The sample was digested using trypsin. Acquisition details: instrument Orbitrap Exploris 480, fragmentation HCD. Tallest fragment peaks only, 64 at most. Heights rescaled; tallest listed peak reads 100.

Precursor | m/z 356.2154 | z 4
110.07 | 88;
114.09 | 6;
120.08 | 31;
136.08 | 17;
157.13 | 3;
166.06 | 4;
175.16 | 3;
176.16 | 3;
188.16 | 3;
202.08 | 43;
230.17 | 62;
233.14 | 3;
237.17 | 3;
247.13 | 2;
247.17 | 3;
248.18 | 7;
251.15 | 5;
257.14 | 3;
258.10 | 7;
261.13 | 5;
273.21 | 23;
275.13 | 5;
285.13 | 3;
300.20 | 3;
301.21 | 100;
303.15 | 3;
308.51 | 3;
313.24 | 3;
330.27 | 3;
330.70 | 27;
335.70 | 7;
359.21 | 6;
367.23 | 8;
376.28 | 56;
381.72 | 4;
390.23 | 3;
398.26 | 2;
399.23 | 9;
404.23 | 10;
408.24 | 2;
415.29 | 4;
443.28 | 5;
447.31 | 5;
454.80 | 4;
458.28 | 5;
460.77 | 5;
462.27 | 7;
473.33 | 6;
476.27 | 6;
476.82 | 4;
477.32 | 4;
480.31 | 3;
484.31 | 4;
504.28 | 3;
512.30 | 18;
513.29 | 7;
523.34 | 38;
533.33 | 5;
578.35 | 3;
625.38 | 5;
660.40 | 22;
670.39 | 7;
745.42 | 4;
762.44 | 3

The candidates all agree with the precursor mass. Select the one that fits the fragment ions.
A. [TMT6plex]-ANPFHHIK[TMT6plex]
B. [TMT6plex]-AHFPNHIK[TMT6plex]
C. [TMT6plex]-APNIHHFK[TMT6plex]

Result: C, [TMT6plex]-APNIHHFK[TMT6plex]. How many b and y ions does each candidate match? 3 for A, 2 for B and 10 for C.

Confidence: 0.99
Peak identities: 110.07 Imm-H; 120.08 Imm-F; 230.17 cleaved tag; 247.13 internal HH-CO; 251.15 internal IH; 257.14 internal HF-CO; 273.21 a1; 275.13 internal HH; 285.13 internal HF; 301.21 b1; 330.70 y3²⁺; 376.28 y1; 398.26 b2; 399.23 y4²⁺; 484.31 a3; 504.28 y6-NH3²⁺; 512.30 b3; 523.34 y2; 625.38 b4; 660.40 y3; 745.42 b5-NH3; 762.44 b5